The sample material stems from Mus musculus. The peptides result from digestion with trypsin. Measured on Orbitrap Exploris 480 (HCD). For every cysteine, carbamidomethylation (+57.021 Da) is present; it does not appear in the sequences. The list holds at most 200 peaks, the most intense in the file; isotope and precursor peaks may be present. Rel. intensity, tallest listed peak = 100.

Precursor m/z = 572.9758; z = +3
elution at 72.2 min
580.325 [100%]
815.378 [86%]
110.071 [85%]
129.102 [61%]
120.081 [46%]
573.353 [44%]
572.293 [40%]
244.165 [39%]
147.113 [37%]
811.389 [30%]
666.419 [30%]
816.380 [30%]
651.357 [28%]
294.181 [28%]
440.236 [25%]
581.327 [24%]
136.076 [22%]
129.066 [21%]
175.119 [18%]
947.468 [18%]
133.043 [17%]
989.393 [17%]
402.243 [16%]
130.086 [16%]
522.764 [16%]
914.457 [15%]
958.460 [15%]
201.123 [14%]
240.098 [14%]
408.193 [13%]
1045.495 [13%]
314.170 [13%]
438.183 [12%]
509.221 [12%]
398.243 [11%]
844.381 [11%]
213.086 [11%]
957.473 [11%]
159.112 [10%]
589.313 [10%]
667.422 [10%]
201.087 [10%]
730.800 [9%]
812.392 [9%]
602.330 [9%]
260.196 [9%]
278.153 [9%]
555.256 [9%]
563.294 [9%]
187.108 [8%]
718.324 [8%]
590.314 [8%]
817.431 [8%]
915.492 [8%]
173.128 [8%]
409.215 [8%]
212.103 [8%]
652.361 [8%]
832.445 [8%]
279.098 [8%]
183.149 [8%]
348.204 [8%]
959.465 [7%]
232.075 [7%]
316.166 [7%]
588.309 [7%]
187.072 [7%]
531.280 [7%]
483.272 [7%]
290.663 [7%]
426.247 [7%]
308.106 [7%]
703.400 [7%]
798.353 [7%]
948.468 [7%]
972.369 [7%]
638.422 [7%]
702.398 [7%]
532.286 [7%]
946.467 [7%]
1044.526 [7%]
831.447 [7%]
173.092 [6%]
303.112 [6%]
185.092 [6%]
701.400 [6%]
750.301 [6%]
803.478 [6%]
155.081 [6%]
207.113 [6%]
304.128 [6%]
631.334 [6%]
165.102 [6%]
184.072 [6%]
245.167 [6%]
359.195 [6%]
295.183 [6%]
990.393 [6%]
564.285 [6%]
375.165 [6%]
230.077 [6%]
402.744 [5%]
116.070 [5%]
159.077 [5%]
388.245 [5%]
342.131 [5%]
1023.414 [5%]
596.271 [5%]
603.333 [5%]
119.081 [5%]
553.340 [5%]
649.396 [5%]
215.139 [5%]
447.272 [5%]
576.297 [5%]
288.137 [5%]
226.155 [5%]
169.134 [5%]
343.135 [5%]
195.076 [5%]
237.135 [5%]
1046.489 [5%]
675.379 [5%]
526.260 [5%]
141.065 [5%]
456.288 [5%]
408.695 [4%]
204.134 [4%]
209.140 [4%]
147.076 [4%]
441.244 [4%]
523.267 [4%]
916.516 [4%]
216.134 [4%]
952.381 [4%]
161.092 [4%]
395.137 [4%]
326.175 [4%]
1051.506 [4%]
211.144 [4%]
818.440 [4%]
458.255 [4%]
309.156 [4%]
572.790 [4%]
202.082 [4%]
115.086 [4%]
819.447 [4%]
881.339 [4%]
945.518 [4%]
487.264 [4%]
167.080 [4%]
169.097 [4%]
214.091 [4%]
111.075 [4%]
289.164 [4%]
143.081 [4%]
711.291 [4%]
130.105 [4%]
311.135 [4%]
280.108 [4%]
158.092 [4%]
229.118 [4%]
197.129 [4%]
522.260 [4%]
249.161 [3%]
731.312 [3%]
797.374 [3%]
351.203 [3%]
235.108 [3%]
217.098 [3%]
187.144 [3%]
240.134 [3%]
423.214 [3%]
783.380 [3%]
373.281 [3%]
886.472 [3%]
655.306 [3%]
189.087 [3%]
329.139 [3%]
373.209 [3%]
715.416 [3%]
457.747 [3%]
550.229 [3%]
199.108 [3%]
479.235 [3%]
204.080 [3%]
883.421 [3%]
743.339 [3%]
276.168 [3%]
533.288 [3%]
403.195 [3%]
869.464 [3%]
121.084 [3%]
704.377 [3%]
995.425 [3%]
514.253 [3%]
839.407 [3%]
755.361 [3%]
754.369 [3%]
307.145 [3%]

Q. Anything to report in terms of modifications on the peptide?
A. No, none.

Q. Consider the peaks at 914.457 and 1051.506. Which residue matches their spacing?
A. The spacing comes out at 137.049. That corresponds to histidine (H), residue mass 137.059.

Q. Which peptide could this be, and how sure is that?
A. KVDIPLHVPYDHQR (high, 99%)

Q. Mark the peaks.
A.
110.071: imm. H
111.075: imm. H M+1
136.076: imm. Y
158.092: y1-NH3
175.119: y1
211.144: b2-NH3
326.175: b3-NH3
348.204: PLH internal
402.243: b7^2
402.744: b7^2 M+1
408.193: y6^2
408.695: y6^2 M+1
423.214: y3-NH3
440.236: y3
441.244: y3 M+1
447.272: PLHV internal
526.260: y8^2
553.340: b5
638.422: a6
649.396: b6-NH3
666.419: b6
667.422: b6 M+1
718.324: y5
797.374: y6-H2O
798.353: y6-NH3
803.478: b7
815.378: y6
816.380: y6 M+1
914.457: y7
1051.506: y8
Likely co-fragmented peptide: GEAGNIGFPGPK (2+), giving y1 147.113, b2 187.072, y2 244.165, y4 398.243, y6 602.330, y7 715.416, y9 886.472